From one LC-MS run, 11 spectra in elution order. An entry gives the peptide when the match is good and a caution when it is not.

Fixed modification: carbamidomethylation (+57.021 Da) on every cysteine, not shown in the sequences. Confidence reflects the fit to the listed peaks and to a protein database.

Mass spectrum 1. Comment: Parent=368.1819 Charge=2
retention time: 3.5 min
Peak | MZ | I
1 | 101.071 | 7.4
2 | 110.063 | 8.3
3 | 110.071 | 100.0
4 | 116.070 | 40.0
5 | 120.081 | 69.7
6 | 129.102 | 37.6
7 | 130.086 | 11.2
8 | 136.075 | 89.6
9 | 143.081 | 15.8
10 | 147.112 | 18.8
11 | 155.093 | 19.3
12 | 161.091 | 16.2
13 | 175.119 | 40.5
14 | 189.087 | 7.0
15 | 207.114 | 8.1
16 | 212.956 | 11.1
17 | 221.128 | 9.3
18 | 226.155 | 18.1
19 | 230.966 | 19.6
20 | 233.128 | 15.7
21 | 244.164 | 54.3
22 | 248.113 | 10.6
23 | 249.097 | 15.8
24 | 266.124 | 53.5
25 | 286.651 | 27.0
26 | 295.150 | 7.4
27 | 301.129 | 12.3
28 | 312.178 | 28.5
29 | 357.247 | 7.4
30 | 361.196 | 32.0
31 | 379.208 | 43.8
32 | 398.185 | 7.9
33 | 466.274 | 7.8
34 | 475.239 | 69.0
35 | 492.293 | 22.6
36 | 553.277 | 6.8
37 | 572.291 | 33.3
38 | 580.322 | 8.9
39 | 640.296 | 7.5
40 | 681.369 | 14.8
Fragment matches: none
Plausible peptides: unknown

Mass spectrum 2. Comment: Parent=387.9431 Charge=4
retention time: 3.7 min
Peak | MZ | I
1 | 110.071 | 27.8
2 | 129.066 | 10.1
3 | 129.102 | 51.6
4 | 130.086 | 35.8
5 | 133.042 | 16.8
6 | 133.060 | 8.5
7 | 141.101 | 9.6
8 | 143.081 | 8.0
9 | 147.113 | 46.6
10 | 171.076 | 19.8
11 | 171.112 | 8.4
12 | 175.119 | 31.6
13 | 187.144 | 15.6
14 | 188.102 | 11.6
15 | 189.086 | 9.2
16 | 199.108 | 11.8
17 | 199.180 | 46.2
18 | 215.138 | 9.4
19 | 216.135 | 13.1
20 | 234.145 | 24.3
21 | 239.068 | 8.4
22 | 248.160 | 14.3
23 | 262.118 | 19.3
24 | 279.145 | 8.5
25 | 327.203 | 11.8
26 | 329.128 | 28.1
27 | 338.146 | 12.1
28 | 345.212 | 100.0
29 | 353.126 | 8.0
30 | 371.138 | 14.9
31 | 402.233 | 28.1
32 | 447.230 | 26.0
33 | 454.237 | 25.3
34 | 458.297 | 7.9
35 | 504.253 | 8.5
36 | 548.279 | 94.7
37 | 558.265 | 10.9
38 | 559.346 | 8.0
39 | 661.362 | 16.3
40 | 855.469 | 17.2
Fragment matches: none
Plausible peptides: no reliable match

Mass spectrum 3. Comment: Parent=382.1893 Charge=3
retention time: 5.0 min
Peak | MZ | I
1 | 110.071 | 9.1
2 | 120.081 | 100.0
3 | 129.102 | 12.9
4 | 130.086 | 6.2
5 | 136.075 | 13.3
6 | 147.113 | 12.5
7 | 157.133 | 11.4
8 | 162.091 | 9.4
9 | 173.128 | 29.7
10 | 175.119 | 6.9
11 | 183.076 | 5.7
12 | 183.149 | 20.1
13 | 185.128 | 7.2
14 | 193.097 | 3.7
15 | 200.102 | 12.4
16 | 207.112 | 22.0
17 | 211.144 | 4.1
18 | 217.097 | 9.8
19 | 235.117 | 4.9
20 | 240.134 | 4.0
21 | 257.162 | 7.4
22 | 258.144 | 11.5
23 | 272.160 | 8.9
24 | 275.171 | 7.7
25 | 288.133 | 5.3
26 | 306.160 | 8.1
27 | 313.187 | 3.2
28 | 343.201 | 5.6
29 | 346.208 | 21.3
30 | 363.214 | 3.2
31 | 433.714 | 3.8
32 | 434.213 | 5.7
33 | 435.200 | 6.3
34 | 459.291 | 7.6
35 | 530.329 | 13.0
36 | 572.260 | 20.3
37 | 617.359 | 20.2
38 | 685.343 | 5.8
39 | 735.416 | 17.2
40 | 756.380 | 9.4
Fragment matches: none
Plausible peptides: none found

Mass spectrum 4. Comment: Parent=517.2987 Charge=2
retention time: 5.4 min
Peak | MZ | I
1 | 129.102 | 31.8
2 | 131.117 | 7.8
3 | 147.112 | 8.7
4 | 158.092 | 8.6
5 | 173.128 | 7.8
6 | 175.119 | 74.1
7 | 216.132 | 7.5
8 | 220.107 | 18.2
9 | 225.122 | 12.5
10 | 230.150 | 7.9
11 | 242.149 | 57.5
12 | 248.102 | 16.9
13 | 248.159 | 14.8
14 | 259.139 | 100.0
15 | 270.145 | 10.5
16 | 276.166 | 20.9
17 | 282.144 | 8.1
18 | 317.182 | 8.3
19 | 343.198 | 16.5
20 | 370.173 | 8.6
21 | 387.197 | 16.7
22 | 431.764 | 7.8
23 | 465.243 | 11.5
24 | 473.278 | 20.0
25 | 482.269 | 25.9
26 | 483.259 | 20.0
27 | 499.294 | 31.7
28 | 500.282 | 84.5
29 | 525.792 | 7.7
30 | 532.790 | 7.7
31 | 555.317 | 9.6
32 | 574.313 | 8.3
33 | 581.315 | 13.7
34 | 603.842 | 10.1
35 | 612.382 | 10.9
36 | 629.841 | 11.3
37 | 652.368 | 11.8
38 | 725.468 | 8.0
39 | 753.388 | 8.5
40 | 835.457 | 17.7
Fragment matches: none
Plausible peptides: unknown

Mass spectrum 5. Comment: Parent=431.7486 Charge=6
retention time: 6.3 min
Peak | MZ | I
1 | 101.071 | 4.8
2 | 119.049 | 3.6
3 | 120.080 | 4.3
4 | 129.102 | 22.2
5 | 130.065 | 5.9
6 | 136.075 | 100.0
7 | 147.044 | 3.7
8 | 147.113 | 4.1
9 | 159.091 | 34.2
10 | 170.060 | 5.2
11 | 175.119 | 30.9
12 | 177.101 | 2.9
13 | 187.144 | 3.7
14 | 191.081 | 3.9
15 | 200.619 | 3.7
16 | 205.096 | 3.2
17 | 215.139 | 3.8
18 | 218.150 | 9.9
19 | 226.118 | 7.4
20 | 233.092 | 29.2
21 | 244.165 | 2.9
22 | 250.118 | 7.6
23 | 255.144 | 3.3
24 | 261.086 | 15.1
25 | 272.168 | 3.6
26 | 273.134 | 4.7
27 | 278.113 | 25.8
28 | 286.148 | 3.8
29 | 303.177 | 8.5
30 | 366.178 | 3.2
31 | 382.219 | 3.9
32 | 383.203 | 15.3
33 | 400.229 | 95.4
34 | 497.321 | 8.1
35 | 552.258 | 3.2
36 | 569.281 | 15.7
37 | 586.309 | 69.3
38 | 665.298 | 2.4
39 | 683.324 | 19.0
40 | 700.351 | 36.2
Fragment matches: none
Plausible peptides: unidentified

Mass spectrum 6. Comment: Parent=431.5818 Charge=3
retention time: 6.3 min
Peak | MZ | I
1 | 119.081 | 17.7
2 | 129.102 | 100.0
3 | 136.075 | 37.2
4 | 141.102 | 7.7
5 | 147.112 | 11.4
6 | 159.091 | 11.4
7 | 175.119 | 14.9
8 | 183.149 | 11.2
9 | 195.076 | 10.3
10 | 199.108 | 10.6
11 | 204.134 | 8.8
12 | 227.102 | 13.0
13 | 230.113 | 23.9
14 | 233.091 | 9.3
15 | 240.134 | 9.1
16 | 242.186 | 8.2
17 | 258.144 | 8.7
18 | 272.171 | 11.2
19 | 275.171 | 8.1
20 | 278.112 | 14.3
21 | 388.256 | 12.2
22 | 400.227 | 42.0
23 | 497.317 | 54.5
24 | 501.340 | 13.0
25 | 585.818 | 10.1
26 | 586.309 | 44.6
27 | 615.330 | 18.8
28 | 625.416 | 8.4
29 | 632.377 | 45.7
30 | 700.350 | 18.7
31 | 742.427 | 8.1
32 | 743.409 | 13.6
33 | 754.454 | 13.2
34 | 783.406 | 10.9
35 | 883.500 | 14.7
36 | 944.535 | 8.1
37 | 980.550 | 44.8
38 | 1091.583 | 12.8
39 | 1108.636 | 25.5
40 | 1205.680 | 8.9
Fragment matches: none
Plausible peptides: not identified

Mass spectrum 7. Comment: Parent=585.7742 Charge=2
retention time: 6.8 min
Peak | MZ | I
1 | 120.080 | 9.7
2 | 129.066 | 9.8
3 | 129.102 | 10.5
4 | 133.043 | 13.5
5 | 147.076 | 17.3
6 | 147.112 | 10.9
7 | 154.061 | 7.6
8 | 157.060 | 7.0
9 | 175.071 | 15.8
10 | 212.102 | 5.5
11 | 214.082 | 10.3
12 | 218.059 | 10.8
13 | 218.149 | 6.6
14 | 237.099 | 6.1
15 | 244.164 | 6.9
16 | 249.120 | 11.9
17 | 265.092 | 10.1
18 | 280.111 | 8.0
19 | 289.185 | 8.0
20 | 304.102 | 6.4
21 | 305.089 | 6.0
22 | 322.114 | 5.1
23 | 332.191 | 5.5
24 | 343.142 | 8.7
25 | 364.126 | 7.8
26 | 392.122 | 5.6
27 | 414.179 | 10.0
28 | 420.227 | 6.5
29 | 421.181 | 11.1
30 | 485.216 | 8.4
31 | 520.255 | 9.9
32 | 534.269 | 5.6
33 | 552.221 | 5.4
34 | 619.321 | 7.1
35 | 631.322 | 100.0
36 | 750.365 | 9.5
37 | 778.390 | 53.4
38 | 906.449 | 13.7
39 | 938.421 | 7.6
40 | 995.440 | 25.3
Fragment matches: 147.112 = y1 +K | 421.181 = y3 +NC | 534.269 = y4 +I | 750.365 = b6 | 129.102 = y1-H2O | 133.043 = immonium C(cam)
Plausible peptides:
  QGYKCINCK | 50%
  something else | 50%

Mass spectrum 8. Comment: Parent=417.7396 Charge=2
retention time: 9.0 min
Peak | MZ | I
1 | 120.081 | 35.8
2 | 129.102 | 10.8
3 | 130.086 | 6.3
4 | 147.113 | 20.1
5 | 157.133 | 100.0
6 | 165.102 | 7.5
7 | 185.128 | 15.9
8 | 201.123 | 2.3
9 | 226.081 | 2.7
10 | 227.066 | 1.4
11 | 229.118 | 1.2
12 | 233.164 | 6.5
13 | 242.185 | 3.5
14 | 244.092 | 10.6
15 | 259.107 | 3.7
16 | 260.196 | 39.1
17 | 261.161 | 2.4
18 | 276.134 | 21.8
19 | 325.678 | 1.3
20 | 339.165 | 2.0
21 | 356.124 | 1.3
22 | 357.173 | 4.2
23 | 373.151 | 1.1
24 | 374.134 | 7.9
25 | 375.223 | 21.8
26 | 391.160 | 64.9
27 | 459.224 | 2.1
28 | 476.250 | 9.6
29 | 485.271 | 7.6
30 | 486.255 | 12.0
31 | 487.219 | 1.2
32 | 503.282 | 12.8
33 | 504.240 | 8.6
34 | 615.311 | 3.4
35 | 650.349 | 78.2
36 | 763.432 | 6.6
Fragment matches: 147.113 = y1 +K | 260.196 = y2 +I | 375.223 = y3 +D | 503.282 = y4 +Q | 650.349 = y5 +F | 325.678 = y5 2+ | 763.432 = y6 +L | 185.128 = b2 +AL | 129.102 = y1-H2O | 130.086 = y1-NH3 | 242.185 = y2-H2O | 485.271 = y4-H2O | 486.255 = y4-NH3 | 157.133 = a2 | 201.123 = int DI-CO | 229.118 = int DI | 233.164 = int LF-CO | 244.092 = int QD | 261.161 = int LF | 276.134 = int FQ | 357.173 = int QDI | 391.160 = int FQD | 120.081 = immonium F
Plausible peptides:
  ALFQDIK | 95%
Modified residues: none
Chemical formula: C39H63N9O11
Theoretical neutral mass: 833.4647 Da
Precursor mass error: -0.1 ppm
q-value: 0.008
Residues whose order the peaks leave open: none

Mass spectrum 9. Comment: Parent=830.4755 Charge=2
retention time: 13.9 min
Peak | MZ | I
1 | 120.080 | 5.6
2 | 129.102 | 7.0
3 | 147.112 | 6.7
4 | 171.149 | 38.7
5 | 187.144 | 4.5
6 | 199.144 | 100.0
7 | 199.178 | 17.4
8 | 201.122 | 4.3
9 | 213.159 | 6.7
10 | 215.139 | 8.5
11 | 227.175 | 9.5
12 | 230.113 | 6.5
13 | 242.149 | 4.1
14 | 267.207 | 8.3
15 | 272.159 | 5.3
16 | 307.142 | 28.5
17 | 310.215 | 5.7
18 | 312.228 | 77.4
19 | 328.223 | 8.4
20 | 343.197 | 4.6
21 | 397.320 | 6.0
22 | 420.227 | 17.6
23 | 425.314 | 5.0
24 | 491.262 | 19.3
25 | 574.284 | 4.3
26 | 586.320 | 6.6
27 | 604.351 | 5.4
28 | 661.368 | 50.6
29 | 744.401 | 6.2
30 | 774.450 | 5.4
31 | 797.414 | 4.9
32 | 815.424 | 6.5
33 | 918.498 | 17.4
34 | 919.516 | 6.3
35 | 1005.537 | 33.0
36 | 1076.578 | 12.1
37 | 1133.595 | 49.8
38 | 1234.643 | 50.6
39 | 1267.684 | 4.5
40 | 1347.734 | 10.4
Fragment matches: none
Plausible peptides: none found

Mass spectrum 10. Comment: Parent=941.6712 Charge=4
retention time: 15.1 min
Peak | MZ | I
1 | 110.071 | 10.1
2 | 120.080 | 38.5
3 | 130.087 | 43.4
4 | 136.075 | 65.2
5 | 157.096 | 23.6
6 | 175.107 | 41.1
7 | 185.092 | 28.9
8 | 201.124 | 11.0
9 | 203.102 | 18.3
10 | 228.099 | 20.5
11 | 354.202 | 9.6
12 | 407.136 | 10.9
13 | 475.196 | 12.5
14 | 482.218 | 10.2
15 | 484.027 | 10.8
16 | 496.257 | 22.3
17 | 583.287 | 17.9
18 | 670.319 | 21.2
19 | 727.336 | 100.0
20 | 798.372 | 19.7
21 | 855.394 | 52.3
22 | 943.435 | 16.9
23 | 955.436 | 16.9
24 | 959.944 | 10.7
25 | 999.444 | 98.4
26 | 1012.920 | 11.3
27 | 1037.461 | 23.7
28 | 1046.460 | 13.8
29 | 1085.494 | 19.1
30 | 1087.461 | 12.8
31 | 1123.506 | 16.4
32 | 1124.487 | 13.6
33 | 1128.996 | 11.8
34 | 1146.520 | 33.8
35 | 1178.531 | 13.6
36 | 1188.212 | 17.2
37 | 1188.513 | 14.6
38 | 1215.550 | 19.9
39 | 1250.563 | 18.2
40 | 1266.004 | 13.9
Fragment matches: none
Plausible peptides: none found

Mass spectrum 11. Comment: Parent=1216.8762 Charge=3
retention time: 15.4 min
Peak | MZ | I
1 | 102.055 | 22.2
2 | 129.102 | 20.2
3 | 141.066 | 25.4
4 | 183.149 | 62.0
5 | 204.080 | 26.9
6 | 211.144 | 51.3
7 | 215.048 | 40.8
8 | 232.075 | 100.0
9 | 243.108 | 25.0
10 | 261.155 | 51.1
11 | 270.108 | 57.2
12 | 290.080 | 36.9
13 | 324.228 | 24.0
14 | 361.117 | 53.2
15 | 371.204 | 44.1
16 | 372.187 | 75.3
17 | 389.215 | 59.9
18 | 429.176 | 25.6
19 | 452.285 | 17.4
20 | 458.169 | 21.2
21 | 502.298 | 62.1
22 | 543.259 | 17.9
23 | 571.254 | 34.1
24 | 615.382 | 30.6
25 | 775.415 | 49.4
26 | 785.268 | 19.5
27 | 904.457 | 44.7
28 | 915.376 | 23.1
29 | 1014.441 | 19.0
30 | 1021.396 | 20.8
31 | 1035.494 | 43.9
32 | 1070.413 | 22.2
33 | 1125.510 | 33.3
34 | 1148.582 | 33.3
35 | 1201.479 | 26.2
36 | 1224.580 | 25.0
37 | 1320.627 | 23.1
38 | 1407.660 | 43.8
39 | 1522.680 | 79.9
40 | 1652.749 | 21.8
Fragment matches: none
Plausible peptides: no peptide assigned

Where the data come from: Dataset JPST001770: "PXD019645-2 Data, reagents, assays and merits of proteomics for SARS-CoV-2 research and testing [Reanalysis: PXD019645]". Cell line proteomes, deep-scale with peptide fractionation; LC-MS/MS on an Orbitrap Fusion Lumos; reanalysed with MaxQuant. Digestion of the proteins employed trypsin. Spectra were acquired on Orbitrap Fusion Lumos.